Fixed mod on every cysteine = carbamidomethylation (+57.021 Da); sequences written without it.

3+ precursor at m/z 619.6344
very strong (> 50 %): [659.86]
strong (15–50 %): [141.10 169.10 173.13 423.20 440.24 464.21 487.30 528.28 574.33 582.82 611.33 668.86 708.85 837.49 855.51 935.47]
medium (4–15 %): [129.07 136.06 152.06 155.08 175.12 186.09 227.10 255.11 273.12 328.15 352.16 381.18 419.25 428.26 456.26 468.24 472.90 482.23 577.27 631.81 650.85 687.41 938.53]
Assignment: AGGSPAPGPET(+79.97)PAISPSKR (prob. 0.75) or AGGSPAPGPETPAIS(+79.97)PSKR (prob. 0.25)
The peaks do not settle the modification site.
Observed mass: 1855.881 Da
Assigned peaks for the first candidate: y1 +R 175.12, y4 +PSK 487.30, y5 +S 574.33, y6 +I 687.41, y8 +PA 855.51, y8(2+) 428.26, y11(2+) +PET(+79.97) 631.81, y13(2+) +PG 708.85, b2 +AG 129.07, b3 +G 186.09, b4 +S 273.12, y8-H2O 837.49, y8-H2O(2+) 419.25, y9-H3PO4 938.53, y11-H3PO4(2+) 582.82, y12-H3PO4(2+) 611.33, y13-H3PO4(2+) 659.86, b4-H2O 255.11, b5-H2O 352.16, b6-H2O 423.20, b8-H2O 577.27, internal PA-CO 141.10, internal PG 155.08, internal PA 169.10, internal PE 227.10, internal PGPE 381.18

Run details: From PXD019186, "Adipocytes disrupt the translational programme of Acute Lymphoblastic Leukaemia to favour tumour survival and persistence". Source species: Homo sapiens. Protease used: trypsin. Run on Q Exactive.